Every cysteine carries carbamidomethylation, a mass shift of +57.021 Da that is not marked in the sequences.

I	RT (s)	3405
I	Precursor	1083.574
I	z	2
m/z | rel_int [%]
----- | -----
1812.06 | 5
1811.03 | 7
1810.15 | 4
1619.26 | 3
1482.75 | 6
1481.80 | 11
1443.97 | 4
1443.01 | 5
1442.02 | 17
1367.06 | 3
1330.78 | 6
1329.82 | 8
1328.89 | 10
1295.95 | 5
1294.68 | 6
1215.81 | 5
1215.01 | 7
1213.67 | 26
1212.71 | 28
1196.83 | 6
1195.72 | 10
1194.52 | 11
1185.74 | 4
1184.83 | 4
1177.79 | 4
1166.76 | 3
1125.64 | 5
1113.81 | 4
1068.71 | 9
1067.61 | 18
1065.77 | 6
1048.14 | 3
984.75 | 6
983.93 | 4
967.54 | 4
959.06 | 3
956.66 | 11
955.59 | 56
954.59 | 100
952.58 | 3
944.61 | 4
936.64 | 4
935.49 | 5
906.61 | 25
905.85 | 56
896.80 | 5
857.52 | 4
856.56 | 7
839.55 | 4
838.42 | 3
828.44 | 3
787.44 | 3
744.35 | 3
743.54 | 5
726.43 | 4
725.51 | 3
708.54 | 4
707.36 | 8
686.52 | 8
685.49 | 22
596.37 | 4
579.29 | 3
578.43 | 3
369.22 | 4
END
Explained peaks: 685.49 y6 | 954.59 y9 +PGD | 1067.61 y10 +I | 1328.89 y12 +NF | 1442.02 y13 +I | 1810.15 y17 | 905.85 y17^2+ | 725.51 b8 | 838.42 b9 +I | 952.58 b10 +N | 1212.71 b12 +FI | 1481.80 b15 +PGD | 839.55 y8-H2O | 707.36 b8-H2O | 935.49 b10-NH3 | 686.52 y6 isotope | 708.54 b8-H2O isotope | 955.59 y9 isotope | 1068.71 y10 isotope | 1213.67 b12 isotope | 1329.82 y12 isotope | 1443.01 y13 isotope | 1482.75 b15 isotope
Peptide: EAGVPDGVINFIPGDPQLVTK (99%)
Modifications: none; Calculated mass: 2165.1368 Da; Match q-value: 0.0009; Source protein: Multifunctional fusion protein (ACA1_224360, L8GT08); Position in protein: 249-269; Organism: Acanthamoeba castellanii; Precursor neutral mass: 2165.133 Da

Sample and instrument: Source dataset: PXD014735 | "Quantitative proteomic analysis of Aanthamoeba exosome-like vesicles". The biological material was derived from Acanthamoeba castellanii. Conditions of this sample: strain: ATCC 30010; material: extracellular vesicles from culture supernatant; medium: PYG medium (proteose peptone yeast extract glucose); extract: exosome-like vesicle protein, trypsin digest, desalted. Proteins were cut into peptides with trypsin. Peptides were fragmented with CID and the spectra were recorded on LTQ Orbitrap. Expect fragment mass errors of up to 0.5 m/z.